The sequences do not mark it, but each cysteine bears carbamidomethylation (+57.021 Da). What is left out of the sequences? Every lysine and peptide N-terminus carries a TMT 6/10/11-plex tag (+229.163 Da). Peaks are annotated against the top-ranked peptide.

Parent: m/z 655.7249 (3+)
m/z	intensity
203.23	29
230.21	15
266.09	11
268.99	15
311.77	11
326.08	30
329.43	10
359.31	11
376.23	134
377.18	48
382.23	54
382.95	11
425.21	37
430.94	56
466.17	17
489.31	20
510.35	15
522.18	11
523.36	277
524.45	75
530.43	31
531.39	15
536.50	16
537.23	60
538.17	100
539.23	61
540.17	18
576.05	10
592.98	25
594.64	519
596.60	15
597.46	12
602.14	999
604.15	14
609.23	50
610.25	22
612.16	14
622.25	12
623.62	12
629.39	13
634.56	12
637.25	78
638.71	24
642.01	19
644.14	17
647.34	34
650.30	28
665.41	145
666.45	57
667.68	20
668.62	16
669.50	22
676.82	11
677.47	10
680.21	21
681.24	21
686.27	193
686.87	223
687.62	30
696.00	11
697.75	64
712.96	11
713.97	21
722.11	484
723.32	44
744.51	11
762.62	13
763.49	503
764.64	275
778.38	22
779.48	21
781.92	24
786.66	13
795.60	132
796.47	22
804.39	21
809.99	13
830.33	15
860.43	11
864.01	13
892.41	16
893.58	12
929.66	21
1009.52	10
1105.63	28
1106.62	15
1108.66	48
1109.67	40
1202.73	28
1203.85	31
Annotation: 376.23 y(1) +K, 523.36 y(2) +F, 665.41 y(4) +AA, 778.38 y(5) +L, 1105.63 y(8) +PDD, 1202.73 y(9) +P, 602.14 y(9)++, 537.23 b(3) +VHA, 763.49 b(5) +LL, 382.23 b(5)++, 430.94 b(6)++ +P, 594.64 b(9)++ +PDD, 686.87 b(11)++ +LA, 722.11 b(12)++ +A, 795.60 b(13)++ +F, 377.18 y(1) isotope, 524.45 y(2) isotope, 666.45 y(4) isotope, 764.64 b(5) isotope, 1106.62 y(8) isotope
Putative IDs:
1) VHALLPPDDLAAFK (confident, 99%)
Mods: only the fixed ones | Molecular formula: C87[13C]8H151N19[15N]2O23 | Error: +1.4 ppm | Bond coverage: 8 of 13 | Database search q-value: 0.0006 | From protein: Dynein heavy chain (PAPYR_11509, A0ABQ8U988) | Residues: 258-271

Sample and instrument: The sample was prepared from Paratrimastix pyriformis. Experimental condition: material: cells; tmt channels: differential centrifugation subcellular fractions (LOPIT). Enzymatic digestion was performed using trypsin. The mass spectrometer used was Orbitrap Fusion, with CID as the fragmentation method. Fragment tolerance: 0.5 m/z.